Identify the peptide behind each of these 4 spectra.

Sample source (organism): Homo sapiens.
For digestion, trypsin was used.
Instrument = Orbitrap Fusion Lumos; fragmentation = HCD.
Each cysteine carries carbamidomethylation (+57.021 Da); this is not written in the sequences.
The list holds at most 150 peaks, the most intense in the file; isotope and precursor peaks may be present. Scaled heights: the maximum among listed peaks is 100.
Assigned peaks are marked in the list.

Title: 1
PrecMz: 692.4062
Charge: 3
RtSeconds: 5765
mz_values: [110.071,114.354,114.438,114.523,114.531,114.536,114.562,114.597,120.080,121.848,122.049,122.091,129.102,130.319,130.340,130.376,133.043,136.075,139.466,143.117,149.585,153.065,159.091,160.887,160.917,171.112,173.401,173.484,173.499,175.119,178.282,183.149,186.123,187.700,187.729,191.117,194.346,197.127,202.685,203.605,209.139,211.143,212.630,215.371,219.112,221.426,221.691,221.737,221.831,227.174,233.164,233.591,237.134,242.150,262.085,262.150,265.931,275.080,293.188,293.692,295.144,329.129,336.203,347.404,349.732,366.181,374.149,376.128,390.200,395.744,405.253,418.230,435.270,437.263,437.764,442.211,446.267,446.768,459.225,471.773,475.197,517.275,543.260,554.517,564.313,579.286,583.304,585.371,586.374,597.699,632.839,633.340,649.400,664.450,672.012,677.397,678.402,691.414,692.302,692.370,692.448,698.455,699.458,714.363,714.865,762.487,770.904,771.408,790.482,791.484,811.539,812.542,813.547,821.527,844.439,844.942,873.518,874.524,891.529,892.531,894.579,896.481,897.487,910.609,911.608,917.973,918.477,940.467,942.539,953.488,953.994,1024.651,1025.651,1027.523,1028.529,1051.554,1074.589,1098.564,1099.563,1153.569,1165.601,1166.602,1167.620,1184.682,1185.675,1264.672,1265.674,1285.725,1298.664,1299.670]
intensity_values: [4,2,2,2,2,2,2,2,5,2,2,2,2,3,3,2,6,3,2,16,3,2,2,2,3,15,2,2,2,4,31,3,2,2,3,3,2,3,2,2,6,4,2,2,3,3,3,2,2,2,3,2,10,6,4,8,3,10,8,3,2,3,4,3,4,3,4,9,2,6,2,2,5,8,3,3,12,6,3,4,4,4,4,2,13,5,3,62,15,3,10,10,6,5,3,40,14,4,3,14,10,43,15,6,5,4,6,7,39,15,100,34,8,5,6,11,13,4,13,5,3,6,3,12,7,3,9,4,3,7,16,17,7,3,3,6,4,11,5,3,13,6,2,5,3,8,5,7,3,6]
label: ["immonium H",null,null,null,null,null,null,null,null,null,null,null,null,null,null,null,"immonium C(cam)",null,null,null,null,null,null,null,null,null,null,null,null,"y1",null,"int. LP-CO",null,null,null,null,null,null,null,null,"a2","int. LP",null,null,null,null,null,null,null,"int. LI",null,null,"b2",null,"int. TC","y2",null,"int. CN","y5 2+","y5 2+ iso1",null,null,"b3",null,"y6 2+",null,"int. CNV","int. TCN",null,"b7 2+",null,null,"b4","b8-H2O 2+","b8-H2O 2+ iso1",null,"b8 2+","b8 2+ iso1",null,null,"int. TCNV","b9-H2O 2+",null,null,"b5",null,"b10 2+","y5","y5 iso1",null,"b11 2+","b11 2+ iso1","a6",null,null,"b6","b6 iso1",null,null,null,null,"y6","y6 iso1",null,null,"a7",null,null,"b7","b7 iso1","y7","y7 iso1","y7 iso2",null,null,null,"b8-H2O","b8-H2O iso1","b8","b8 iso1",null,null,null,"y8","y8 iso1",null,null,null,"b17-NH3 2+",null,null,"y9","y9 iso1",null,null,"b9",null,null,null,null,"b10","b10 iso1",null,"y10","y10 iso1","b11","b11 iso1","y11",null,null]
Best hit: HVVVELITCNVILPLISR
Confidence: very strong, 99%
Monoisotopic mass: 2074.1973 Da
Precursor error: -0.2 ppm
Protein match: Sorting nexin-19 (SNX19, Q92543)

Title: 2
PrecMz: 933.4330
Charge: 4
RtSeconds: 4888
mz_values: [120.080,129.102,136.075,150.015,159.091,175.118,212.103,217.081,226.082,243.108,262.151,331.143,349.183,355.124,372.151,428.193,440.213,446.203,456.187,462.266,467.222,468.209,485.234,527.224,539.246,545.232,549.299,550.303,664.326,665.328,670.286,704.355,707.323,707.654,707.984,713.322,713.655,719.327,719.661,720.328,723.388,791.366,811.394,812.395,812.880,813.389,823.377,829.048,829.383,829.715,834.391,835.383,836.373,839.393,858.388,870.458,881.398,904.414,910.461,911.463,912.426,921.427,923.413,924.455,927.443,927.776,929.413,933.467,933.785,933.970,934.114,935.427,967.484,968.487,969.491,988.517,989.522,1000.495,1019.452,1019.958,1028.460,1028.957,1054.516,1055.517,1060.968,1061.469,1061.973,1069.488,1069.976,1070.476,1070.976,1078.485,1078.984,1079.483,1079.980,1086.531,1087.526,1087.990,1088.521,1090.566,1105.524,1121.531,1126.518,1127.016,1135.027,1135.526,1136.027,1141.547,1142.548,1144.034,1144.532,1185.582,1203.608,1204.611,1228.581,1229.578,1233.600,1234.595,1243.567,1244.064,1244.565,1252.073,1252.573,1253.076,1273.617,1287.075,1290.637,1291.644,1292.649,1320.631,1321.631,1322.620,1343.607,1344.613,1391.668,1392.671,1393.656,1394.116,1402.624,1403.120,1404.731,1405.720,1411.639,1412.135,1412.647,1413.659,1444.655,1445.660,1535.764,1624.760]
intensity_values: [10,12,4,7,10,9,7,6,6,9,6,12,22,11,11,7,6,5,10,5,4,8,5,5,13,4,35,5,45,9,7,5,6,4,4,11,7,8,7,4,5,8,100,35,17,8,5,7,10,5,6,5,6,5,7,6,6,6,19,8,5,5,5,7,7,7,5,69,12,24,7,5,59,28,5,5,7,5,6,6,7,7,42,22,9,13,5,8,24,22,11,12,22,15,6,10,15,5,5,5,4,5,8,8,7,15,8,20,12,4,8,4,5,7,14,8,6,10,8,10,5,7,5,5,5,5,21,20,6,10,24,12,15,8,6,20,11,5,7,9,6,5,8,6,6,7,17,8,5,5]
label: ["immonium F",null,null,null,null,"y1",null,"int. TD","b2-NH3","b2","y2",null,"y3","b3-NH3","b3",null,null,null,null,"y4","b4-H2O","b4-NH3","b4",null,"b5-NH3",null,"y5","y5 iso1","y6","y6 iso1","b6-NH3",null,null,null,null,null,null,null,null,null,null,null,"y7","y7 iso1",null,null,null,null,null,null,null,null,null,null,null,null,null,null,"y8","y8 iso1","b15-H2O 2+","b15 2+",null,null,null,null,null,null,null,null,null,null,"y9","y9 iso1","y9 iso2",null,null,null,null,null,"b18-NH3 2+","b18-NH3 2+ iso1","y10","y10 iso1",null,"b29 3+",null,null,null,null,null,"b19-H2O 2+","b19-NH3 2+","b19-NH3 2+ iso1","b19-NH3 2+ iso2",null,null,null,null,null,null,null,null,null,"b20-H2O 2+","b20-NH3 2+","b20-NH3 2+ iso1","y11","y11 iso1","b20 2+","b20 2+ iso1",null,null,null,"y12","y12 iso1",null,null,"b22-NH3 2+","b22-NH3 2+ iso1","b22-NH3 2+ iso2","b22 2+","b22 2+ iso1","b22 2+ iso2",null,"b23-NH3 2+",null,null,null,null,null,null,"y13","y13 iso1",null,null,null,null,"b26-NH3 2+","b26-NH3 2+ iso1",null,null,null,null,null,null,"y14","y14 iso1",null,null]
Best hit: QNEIAMFPHEVNHFFSGSTITDSSSGVFDSISSR
Confidence: very strong, 99%
Monoisotopic mass: 3729.7006 Da
Precursor error: +0.6 ppm
Protein match: Oxysterol-binding protein-related protein 3 (OSBPL3, Q9H4L5)

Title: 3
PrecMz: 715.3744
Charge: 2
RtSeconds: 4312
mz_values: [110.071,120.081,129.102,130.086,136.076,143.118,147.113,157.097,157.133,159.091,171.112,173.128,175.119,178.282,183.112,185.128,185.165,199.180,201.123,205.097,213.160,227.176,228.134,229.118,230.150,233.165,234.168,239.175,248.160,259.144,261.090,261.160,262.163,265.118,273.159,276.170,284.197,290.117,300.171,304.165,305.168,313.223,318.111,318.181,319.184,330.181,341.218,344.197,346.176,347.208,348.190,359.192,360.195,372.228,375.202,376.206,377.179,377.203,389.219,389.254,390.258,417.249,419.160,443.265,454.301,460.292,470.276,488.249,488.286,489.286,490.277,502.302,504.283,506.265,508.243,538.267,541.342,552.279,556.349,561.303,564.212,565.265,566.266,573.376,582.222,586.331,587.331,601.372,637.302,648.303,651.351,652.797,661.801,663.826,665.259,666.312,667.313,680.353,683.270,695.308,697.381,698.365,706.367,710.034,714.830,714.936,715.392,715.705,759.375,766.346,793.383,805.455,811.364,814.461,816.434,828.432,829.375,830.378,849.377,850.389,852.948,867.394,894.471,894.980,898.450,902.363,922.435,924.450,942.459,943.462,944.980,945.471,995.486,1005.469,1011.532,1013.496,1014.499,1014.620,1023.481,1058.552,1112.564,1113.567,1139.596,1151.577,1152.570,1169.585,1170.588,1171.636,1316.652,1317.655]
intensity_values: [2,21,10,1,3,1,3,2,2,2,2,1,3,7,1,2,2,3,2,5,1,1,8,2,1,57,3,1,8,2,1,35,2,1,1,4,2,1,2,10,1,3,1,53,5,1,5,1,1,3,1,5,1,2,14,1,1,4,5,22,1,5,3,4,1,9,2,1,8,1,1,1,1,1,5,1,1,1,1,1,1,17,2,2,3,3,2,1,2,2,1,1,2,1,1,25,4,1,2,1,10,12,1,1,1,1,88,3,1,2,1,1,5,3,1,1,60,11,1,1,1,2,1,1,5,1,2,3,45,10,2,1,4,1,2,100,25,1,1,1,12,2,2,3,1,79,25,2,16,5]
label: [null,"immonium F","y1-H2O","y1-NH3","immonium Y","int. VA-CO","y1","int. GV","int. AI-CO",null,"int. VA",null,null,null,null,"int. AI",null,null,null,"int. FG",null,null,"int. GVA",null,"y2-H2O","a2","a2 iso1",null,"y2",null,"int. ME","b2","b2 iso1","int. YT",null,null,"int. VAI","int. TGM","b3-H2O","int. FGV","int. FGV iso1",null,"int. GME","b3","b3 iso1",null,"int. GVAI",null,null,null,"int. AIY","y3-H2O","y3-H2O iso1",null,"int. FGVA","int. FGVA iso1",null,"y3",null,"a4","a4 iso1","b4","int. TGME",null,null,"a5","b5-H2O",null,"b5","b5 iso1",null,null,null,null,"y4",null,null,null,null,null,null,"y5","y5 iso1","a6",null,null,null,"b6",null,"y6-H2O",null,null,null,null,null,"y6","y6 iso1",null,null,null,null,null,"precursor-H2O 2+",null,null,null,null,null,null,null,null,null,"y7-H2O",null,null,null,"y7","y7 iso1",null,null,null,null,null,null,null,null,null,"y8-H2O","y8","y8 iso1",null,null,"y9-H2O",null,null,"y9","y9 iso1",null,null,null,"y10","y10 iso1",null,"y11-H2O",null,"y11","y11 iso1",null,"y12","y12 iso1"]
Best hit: IFGVAIYTGMETK
Confidence: very strong, 99%
Monoisotopic mass: 1428.7323 Da
Precursor error: +1.4 ppm
Protein match: Phospholipid-transporting ATPase IH (ATP11A, P98196)

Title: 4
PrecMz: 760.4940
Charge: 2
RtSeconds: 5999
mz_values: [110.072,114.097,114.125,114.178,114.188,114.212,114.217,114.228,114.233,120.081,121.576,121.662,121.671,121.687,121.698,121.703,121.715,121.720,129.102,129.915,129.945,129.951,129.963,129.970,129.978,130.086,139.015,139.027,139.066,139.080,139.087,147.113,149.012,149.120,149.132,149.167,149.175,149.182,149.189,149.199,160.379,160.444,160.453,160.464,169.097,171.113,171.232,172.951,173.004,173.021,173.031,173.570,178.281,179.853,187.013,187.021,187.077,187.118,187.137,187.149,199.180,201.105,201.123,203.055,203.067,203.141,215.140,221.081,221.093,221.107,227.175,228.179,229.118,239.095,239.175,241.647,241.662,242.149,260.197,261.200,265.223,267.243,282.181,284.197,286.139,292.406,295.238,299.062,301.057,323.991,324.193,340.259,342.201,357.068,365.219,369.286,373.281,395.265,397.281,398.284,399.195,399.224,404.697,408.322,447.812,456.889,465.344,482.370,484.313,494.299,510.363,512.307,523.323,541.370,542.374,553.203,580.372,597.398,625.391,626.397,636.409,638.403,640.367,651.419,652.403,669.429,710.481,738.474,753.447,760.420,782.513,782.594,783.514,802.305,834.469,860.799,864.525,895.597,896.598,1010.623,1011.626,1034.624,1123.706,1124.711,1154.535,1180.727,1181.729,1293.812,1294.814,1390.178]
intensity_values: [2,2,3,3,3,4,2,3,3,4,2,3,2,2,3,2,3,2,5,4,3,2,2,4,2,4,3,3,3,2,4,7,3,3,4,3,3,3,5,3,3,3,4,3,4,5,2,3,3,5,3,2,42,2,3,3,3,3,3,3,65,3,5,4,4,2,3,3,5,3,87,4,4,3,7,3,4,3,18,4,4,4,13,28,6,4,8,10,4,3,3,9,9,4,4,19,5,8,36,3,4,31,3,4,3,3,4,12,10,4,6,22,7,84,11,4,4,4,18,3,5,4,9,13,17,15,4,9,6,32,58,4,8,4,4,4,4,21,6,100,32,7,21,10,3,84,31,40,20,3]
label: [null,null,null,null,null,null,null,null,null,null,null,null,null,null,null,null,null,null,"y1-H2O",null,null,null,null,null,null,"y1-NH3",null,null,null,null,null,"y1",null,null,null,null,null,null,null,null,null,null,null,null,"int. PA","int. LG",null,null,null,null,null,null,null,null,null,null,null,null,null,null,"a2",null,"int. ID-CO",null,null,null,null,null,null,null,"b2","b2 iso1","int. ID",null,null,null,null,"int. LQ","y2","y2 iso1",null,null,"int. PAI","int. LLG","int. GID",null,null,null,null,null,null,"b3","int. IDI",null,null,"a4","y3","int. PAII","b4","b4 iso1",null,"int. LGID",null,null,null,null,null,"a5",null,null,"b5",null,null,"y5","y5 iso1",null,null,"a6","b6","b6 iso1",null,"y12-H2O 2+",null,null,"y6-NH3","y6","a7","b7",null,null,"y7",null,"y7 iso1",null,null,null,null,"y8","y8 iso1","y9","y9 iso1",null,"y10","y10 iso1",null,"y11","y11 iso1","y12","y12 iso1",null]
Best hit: LLLGIDILQPAIIK
Confidence: very strong, 99%
Monoisotopic mass: 1518.9749 Da
Precursor error: -1.0 ppm
Protein match: Fanconi anemia group D2 protein (FANCD2, Q9BXW9)